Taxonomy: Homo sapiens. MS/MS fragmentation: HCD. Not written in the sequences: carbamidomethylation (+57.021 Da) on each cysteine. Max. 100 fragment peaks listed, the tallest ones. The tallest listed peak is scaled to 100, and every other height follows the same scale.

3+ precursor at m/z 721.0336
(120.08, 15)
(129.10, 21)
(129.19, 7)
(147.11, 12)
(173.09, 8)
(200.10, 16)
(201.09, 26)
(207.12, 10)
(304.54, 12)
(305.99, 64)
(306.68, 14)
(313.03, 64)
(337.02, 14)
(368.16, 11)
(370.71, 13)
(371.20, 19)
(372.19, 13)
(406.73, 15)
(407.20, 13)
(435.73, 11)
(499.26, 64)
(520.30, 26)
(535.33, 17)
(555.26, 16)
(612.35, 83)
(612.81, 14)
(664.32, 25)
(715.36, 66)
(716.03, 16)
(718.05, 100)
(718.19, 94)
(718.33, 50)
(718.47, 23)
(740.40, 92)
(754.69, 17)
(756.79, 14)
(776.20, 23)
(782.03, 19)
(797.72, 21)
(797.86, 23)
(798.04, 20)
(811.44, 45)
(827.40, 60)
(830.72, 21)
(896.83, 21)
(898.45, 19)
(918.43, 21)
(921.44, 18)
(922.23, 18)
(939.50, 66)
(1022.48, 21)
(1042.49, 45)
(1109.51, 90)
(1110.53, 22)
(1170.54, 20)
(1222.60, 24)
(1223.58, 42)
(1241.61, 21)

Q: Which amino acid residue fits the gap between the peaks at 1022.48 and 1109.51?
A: Delta = 87.03; match: serine (S) (residue mass 87.03).

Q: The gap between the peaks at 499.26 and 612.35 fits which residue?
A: Subtraction gives 113.09, which matches the residue mass of leucine or isoleucine (L/I) (113.08).

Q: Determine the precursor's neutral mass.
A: Subtract 1.00728 from the m/z and multiply the result by 3: 2160.079 Da.

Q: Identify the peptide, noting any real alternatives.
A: RVDQLQAQLSTQEKEMEK, probability 99%

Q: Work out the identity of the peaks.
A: 740.40 b6 | 1109.51 y9 | 612.35 b5 | 715.36 precursor-NH3(3+) | 939.50 b8 | 499.26 b4 | 811.44 b7 | 664.32 y5 | 1222.60 y10 | 129.10 y1-H2O | 1022.48 y8 | 371.20 b3 | 921.44 y7 | 555.26 y9(2+) | 306.68 b5(2+) | 407.20 y3 | 370.71 b6(2+) | 147.11 y1

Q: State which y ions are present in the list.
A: y1, y3, y5, y7, y8, y9 and y10.

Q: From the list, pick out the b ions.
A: b3, b4, b5, b6, b7 and b8.

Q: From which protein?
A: Calcium-binding and coiled-coil domain-containing protein 2 (CALCOCO2, Q13137), residues 229 to 246.